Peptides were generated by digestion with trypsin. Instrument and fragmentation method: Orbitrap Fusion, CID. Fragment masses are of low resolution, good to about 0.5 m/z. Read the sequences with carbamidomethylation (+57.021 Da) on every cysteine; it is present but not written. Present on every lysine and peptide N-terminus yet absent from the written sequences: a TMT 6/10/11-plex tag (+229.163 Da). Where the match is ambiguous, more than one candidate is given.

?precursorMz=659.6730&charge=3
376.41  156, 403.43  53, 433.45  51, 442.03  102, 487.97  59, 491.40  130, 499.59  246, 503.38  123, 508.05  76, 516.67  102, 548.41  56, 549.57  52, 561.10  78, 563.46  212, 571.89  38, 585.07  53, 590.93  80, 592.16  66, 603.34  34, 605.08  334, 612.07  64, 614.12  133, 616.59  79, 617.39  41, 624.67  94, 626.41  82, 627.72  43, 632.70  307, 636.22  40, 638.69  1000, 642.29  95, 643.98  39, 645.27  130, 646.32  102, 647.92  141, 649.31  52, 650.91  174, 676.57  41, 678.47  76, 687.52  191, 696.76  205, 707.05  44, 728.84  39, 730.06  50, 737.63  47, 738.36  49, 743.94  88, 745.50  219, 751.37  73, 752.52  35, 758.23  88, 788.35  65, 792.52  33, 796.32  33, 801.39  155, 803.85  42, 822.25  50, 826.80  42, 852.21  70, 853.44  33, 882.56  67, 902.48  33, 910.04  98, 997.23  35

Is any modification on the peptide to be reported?
Yes. The peptide carries the following: oxidation on M10.

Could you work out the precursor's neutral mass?
1975.997 Da [(m/z − 1.00728) × 3].

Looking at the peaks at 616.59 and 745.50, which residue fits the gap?
The residue mass of glutamate (E) is 129.04, which matches the gap of 128.91.

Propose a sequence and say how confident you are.
SADLEHDQTM(ox)LDK
ID confidence: high, 99%
Alternatives: none close

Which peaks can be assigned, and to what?
376.41 y1
491.40 y2
751.37 y4
503.38 b3
616.59 b4
745.50 b5
882.56 b6
442.03 b6^2+
499.59 b7^2+
563.46 b8^2+
614.12 b9^2+
687.52 b10^2+
743.94 b11^2+
801.39 b12^2+
605.08 b9-H2O^2+
617.39 b4 iso1
752.52 y4 iso1

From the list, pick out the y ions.
y1, y2 and y4.